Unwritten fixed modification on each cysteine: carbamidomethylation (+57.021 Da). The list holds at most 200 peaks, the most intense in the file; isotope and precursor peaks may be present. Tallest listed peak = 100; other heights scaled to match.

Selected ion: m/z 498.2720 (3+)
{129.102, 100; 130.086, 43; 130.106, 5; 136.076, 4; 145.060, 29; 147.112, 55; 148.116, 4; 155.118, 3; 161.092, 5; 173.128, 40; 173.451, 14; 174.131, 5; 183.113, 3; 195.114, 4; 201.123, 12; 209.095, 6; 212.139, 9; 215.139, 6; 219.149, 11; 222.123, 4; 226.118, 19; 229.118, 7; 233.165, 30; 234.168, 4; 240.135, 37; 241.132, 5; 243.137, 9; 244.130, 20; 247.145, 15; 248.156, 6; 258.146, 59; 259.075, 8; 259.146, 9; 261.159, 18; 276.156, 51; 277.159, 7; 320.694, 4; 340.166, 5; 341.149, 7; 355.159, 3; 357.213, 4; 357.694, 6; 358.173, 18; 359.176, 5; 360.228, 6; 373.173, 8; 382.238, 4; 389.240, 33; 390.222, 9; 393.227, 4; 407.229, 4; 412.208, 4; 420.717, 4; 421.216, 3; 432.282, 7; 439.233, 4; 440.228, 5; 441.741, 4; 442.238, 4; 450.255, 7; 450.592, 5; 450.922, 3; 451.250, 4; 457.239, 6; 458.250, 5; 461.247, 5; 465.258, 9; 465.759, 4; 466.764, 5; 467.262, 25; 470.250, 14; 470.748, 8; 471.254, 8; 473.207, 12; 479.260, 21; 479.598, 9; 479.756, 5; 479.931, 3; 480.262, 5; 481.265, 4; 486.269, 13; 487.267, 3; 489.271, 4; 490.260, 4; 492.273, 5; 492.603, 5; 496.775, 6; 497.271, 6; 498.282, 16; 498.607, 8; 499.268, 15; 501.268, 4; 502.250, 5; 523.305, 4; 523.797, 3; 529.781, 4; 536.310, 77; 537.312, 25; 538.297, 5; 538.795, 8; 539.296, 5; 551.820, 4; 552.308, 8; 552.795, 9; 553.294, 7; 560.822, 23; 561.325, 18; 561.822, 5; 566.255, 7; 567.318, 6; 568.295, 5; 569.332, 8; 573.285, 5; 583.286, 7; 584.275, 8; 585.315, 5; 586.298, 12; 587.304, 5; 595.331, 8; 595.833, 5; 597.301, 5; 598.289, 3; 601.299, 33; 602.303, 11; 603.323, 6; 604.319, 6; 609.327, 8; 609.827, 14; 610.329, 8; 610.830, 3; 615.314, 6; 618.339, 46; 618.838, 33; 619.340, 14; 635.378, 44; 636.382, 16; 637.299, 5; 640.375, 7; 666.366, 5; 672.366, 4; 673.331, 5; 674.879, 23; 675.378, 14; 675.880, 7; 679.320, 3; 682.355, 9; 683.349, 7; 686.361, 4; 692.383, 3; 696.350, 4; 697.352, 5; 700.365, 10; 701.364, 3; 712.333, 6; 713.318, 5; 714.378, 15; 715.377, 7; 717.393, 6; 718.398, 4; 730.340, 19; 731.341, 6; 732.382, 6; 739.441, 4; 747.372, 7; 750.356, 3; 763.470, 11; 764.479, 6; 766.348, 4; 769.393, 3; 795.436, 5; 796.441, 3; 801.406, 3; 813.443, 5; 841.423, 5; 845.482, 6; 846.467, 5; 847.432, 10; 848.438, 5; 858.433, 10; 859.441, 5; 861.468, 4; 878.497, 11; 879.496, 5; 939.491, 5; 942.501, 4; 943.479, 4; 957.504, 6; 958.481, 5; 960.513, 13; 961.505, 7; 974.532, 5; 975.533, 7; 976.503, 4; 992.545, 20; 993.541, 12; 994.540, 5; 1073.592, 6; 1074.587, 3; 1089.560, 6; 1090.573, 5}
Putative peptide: GSLDKNDKVFIEK
Assignment confidence: 99%
PTMs: none
Formula: C66H109N17O22
Mass error: +0.6 ppm
Backbone bonds with an ion: 11 of 12
Protein: Lipoprotein (HMPREF0397_1166, D5RD81)
Organism: Fusobacterium nucleatum
Precursor neutral mass: 1491.794 Da
Fragment matches:
129.102	y(1)-H2O
130.086	y(1)-NH3
130.106	y(1)-H2O M+1
145.060	b(2)
147.112	y(1)
148.116	y(1) M+1
173.128	internal SL-CO
174.131	internal SL-CO M+1
183.113	internal SL-H2O
201.123	internal SL
215.139	internal IE-CO
219.149	internal VF-CO
229.118	internal LD
233.165	internal FI-CO
234.168	internal FI-CO M+1
240.135	b(3)-H2O
243.137	internal IE
244.130	internal DK
247.145	internal VF
258.146	b(3)
259.146	b(3) M+1
261.159	internal FI
276.156	y(2)
277.159	y(2) M+1
355.159	b(4)-H2O
357.213	internal LDK
358.173	internal DKN
359.176	internal DKN M+1
360.228	internal VFI
373.173	b(4)
382.238	y(6) 2+
389.240	y(3)
420.717	b(8)-H2O 2+
421.216	b(8)-H2O 2+ M+1
450.255	y(11) 3+
450.592	y(11) 3+ M+1
457.239	internal NDKV
470.250	b(9)-H2O 2+
470.748	b(9)-H2O 2+ M+1
471.254	internal LDKN
479.260	b(9) 2+
486.269	internal KNDK
489.271	internal VFIE
492.273	precursor-H2O 3+
492.603	precursor-NH3 3+
501.268	b(5)
536.310	y(4)
537.312	y(4) M+1
551.820	y(9)-H2O 2+
552.308	y(9)-NH3 2+
552.795	b(10) 2+
553.294	b(10) 2+ M+1
560.822	y(9) 2+
561.325	y(9) 2+ M+1
561.822	y(9) 2+ M+2
597.301	b(6)-H2O
598.289	b(6)-NH3
609.327	b(11) 2+
609.827	y(10)-NH3 2+
610.329	y(10)-NH3 2+ M+1
610.830	y(10)-NH3 2+ M+2
615.314	b(6)
618.339	y(10) 2+
618.838	y(10) 2+ M+1
619.340	y(10) 2+ M+2
635.378	y(5)
636.382	y(5) M+1
666.366	y(11)-NH3 2+
674.879	y(11) 2+
675.378	y(11) 2+ M+1
675.880	y(11) 2+ M+2
712.333	b(7)-H2O
713.318	b(7)-NH3
730.340	b(7)
731.341	b(7) M+1
763.470	y(6)
764.479	y(6) M+1
858.433	b(8)
859.441	b(8) M+1
861.468	y(7)-NH3
878.497	y(7)
879.496	y(7) M+1
939.491	b(9)-H2O
957.504	b(9)
974.532	y(8)-H2O
975.533	y(8)-H2O M+1
992.545	y(8)
993.541	y(8) M+1
994.540	y(8) M+2

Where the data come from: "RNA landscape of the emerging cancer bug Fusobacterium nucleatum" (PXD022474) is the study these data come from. The sample under study is from Fusobacterium nucleatum subsp. nucleatum ATCC 23726. Sample details: strain: ATCC 23726. Digest: trypsin. Instrument: Orbitrap Fusion, HCD.